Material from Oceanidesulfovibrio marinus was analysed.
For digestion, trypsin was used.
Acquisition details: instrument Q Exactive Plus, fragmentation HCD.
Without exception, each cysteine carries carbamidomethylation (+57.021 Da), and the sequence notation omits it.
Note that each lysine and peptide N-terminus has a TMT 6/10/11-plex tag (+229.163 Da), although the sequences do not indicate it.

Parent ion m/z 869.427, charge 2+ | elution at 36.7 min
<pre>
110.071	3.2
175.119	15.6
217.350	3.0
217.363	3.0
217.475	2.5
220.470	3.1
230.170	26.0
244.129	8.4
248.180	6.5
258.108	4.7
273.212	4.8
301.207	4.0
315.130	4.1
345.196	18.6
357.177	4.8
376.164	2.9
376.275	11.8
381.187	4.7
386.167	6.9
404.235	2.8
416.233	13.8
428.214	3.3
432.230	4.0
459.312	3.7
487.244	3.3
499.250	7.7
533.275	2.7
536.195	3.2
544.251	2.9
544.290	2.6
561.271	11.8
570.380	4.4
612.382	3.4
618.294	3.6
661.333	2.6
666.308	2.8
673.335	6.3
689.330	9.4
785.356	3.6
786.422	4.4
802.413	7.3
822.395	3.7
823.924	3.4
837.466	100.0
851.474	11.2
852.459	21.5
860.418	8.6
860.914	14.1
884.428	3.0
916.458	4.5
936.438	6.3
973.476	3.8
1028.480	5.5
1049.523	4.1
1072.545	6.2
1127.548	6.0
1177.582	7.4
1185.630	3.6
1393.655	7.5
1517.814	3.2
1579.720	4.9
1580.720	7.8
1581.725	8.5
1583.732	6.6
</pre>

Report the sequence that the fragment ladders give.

Precursor neutral mass is 1736.839 Da (m/z 869.427, charge state 2+).

Take water plus a proton (19.018) as the start and read the y series from the C-terminus:
y1 175.119: +156.101 = R
y 666.308: +491.189 = a stretch that the mass alone does not identify
y 822.395: +156.087 = a gap that fits R, or G + V (order open)
y 936.438: +114.043 = N
y 1049.523: +113.085 = L/I
y 1177.582: +128.059 = a gap that fits Q, or A + G (order open)
y 1393.655: +216.073 = a gap that fits D + T, or E + S (order open)
Last y -> MH+ (whole peptide): 344.19 = D with the terminal +229.16

b series | from N-terminus | start H+ (1.007):
b1 345.196: +344.189 = D with the terminal +229.16
b2 432.230: +87.034 = S
b3 561.271: +129.041 = E
b4 618.294: +57.023 = G
b5 689.330: +71.036 = A
b6 802.413: +113.083 = L/I
b7 916.458: +114.045 = N
b8 973.476: +57.018 = G
b9 1072.545: +99.069 = V
b10 1185.630: +113.085 = L/I

Between the cleavages of b 1185.630 and y 175.119, by the precursor mass: 378.10 = a stretch that the mass alone does not identify

The steps fix DSEGALNGVL(378.10 Da)R, where a mass stands for residues that they leave open. Read L as L or I.

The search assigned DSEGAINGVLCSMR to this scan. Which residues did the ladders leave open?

C[Carbamidomethyl]SM accounts for the 378.10 gap (calc. 378.103).
The peptide's calculated mass is 1736.839 Da.

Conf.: firm, 99%
Peak annotations:
- y(1)+, 175.119
- y(5)+, 666.308
- y(7)+, 822.395
- y(8)+, 936.438
- y(9)+, 1049.523
- y(11)+, 1177.582
- y(13)+, 1393.655
- b(1)+, 345.196
- b(2)+, 432.230
- b(3)+, 561.271
- b(4)+, 618.294
- b(5)+, 689.330
- b(6)+, 802.413
- b(7)+, 916.458
- b(8)+, 973.476
- b(9)+, 1072.545
- b(10)+, 1185.630
- y(3)-NH3+, 376.164
- y(4)-NH3+, 536.195
- a(2)+, 404.235
- a(3)+, 533.275
- a(5)+, 661.333
- precursor-H2O++, 860.418
- precursor-NH3++, 860.914
- int. EGA, 258.108
- whole tag, 230.170